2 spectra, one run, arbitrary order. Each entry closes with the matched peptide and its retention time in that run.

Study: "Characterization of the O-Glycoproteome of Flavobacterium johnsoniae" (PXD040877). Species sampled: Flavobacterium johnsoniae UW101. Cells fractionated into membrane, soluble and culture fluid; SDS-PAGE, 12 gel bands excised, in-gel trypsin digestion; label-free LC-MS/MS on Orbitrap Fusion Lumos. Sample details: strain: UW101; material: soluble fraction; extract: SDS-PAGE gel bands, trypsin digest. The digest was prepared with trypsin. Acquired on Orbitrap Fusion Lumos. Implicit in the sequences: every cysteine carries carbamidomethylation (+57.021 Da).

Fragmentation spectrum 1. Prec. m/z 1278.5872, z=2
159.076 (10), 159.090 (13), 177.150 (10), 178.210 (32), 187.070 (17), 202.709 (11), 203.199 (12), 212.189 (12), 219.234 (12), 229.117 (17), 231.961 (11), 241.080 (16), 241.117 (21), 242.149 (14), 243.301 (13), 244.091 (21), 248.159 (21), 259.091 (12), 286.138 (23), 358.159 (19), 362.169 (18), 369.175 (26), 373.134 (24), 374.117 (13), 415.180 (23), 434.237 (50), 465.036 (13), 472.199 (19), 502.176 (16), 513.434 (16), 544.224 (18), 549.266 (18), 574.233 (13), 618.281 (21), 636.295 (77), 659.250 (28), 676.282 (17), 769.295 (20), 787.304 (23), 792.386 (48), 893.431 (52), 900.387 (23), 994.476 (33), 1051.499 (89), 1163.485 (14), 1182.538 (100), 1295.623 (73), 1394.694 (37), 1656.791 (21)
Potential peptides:
* N(deam)AVEEDQIDFVIMGTTGVSDWTK - 98%
Assigned peaks: 159.076 = a2, 159.090 = immonium W, 187.070 = b2, 229.117 = internal VE, 241.080 = internal EE-H2O, 242.149 = internal QI, 244.091 = internal DQ, 248.159 = y2, 259.091 = internal EE, 286.138 = b3, 358.159 = internal VEE, 362.169 = internal DFV, 373.134 = internal EDQ, 374.117 = internal EED, 415.180 = b4, 434.237 = y3, 472.199 = internal DQID, 502.176 = internal EEDQ, 544.224 = b5, 549.266 = y4, 618.281 = y5-H2O, 636.295 = y5, 659.250 = b6, 769.295 = b7-H2O, 787.304 = b7, 792.386 = y7, 893.431 = y8, 900.387 = b8, 994.476 = y9, 1051.499 = y10, 1182.538 = y11, 1295.623 = y12, 1394.694 = y13, 1656.791 = y15
Recorded at 52.6 min

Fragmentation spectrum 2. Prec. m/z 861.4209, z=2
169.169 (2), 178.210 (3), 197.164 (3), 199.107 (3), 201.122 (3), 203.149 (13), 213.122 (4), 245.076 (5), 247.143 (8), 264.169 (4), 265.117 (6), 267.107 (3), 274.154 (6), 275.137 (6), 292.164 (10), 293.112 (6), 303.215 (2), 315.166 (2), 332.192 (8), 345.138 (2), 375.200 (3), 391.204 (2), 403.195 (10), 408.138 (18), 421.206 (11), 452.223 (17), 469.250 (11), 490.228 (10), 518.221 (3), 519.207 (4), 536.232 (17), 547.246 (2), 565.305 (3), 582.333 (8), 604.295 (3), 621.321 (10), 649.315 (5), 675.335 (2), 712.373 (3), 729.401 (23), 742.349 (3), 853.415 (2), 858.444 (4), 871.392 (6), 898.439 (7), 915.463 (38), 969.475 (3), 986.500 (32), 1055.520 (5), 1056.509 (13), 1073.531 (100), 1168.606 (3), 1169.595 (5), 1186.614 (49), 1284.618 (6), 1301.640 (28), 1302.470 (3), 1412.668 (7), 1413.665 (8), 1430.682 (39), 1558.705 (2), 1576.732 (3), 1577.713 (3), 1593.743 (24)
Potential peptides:
* KYEDISAGEFLHER(me2) - 90%
Assigned peaks: 201.122 = internal IS, 203.149 = y1, 245.076 = internal ED, 264.169 = a2, 265.117 = internal YE-CO, 267.107 = internal HE, 274.154 = b2-H2O, 275.137 = b2-NH3, 292.164 = b2, 293.112 = internal YE, 315.166 = y2-NH3, 332.192 = y2, 345.138 = internal SAGE, 403.195 = b3-H2O, 408.138 = internal YED, 421.206 = b3, 452.223 = y3-NH3, 469.250 = y3, 518.221 = b4-H2O, 519.207 = b4-NH3, 536.232 = b4, 565.305 = y4-NH3, 582.333 = y4, 621.321 = a5, 649.315 = b5, 712.373 = y5-NH3, 729.401 = y5, 858.444 = y6, 898.439 = y7-NH3, 915.463 = y7, 969.475 = y8-NH3, 986.500 = y8, 1055.520 = y9-H2O, 1056.509 = y9-NH3, 1073.531 = y9, 1168.606 = y10-H2O, 1169.595 = y10-NH3, 1186.614 = y10, 1284.618 = y11-NH3, 1301.640 = y11, 1412.668 = y12-H2O, 1413.665 = y12-NH3, 1430.682 = y12, 1576.732 = y13-NH3, 1593.743 = y13
Recorded at 30.0 min